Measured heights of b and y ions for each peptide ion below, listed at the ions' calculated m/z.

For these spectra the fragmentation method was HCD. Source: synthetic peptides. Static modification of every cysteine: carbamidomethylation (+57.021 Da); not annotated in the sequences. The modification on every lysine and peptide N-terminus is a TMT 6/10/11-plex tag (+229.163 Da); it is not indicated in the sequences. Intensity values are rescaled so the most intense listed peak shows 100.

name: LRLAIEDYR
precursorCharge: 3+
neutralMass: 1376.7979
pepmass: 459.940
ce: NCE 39
ions:
- [175.119, 22, "y1"]
- [250.181, 13, "b2(2+)"]
- [306.723, 2, "b3(2+)"]
- [338.182, 100, "y2"]
- [342.242, 8, "b4(2+)"]
- [343.254, 5, "b1"]
- [398.784, 5, "b5(2+)"]
- [453.209, 4, "y3"]
- [463.305, 13, "b6(2+)"]
- [499.355, 1, "b2"]
- [520.819, 39, "b7(2+)"]
- [582.252, 10, "y4"]
- [683.477, 3, "b4"]
- [695.336, 6, "y5"]
- [766.373, 6, "y6"]
- [796.561, 2, "b5"]
- [879.457, 3, "y7"]
- [925.603, 1, "b6"]
- [1040.630, 2, "b7"]

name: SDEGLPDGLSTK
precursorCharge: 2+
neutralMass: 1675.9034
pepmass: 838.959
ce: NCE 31
ions:
- [376.276, 18, "y1"]
- [432.229, 36, "b2"]
- [477.323, 9, "y2"]
- [561.272, 27, "b3"]
- [564.355, 18, "y3"]
- [618.293, 18, "b4"]
- [731.377, 91, "b5"]
- [734.461, 100, "y5"]
- [943.457, 82, "b7"]
- [946.541, 100, "y7"]
- [1113.562, 9, "b9"]
- [1116.646, 18, "y9"]
- [1245.689, 18, "y10"]

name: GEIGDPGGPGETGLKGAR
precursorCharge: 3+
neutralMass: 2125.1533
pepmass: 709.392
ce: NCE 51
ions:
- [175.119, 33, "y1"]
- [246.156, 4, "y2"]
- [287.192, 30, "b1"]
- [303.178, 9, "y3"]
- [415.774, 2, "y6(2+)"]
- [416.234, 100, "b2"]
- [466.298, 5, "y7(2+)"]
- [529.318, 19, "b3"]
- [586.340, 23, "b4"]
- [607.856, 2, "y10(2+)"]
- [660.435, 3, "y4"]
- [664.878, 3, "y12(2+)"]
- [701.367, 84, "b5"]
- [713.404, 2, "y13(2+)"]
- [773.519, 1, "y5"]
- [798.419, 2, "b6"]
- [830.541, 5, "y6"]
- [855.441, 5, "b7"]
- [912.462, 5, "b8"]
- [931.589, 5, "y7"]
- [1117.653, 2, "y9"]
- [1214.705, 3, "y10"]
- [1328.748, 2, "y12"]
- [1425.801, 1, "y13"]

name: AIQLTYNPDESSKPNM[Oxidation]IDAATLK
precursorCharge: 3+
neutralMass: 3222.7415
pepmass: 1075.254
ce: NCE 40
ions:
- [301.207, 88, "b1"]
- [376.276, 52, "y1"]
- [414.291, 64, "b2"]
- [489.360, 26, "y2"]
- [542.350, 100, "b3"]
- [590.407, 27, "y3"]
- [655.434, 45, "b4"]
- [732.482, 42, "y5"]
- [756.482, 44, "b5"]
- [847.509, 21, "y6"]
- [919.545, 17, "b6"]
- [953.520, 7, "b13(2+)"]
- [960.593, 8, "y7"]
- [1033.588, 37, "b7"]
- [1059.068, 3, "b15(2+)"]
- [1130.641, 3, "b8"]
- [1245.668, 8, "b9"]
- [1318.724, 3, "y10"]
- [1374.710, 4, "b10"]
- [1461.742, 3, "b11"]
- [1548.774, 2, "b12"]

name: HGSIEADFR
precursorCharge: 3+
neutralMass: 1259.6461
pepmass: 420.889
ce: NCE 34
ions:
- [175.119, 15, "y1"]
- [184.118, 20, "b1(2+)"]
- [212.629, 9, "b2(2+)"]
- [256.145, 23, "b3(2+)"]
- [312.687, 2, "b4(2+)"]
- [322.187, 100, "y2"]
- [367.229, 11, "b1"]
- [377.208, 3, "b5(2+)"]
- [424.251, 13, "b2"]
- [437.214, 9, "y3"]
- [508.251, 20, "y4"]
- [511.283, 52, "b3"]
- [624.367, 5, "b4"]
- [637.294, 22, "y5"]
- [750.378, 3, "y6"]
- [753.409, 1, "b5"]

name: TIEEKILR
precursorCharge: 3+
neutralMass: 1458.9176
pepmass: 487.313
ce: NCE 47
ions:
- [175.119, 100, "y1"]
- [288.203, 12, "y2"]
- [331.218, 32, "b1"]
- [379.776, 5, "y4(2+)"]
- [401.287, 8, "y3"]
- [444.302, 31, "b2"]
- [508.819, 5, "y6(2+)"]
- [530.326, 32, "b5(2+)"]
- [565.361, 3, "y7(2+)"]
- [573.345, 31, "b3"]
- [586.868, 3, "b6(2+)"]
- [702.387, 18, "b4"]
- [1016.630, 3, "y6"]

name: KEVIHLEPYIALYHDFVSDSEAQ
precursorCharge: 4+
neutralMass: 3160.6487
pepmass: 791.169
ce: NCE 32
ions:
- [147.076, 83, "y1"]
- [218.114, 46, "y2"]
- [358.739, 3, "b2(2+)"]
- [408.273, 6, "b3(2+)"]
- [436.608, 10, "b7(3+)"]
- [464.815, 11, "b4(2+)"]
- [468.959, 5, "b8(3+)"]
- [523.313, 8, "b9(3+)"]
- [533.345, 43, "b5(2+)"]
- [561.008, 7, "b10(3+)"]
- [584.687, 11, "b11(3+)"]
- [589.887, 32, "b6(2+)"]
- [622.382, 3, "b12(3+)"]
- [636.247, 2, "y6"]
- [654.408, 100, "b7(2+)"]
- [702.934, 4, "b8(2+)"]
- [722.422, 5, "b14(3+)"]
- [760.765, 51, "b15(3+)"]
- [784.466, 10, "b9(2+)"]
- [809.787, 56, "b16(3+)"]
- [815.539, 3, "b3"]
- [841.008, 13, "b10(2+)"]
- [842.810, 46, "b17(3+)"]
- [871.821, 9, "b18(3+)"]
- [876.527, 23, "b11(2+)"]
- [910.163, 44, "b19(3+)"]
- [928.623, 6, "b4"]
- [939.174, 20, "b20(3+)"]
- [982.188, 22, "b21(3+)"]
- [1005.867, 16, "b22(3+)"]
- [1014.600, 12, "b13(2+)"]
- [1140.643, 2, "b15(2+)"]
- [1307.809, 3, "b7"]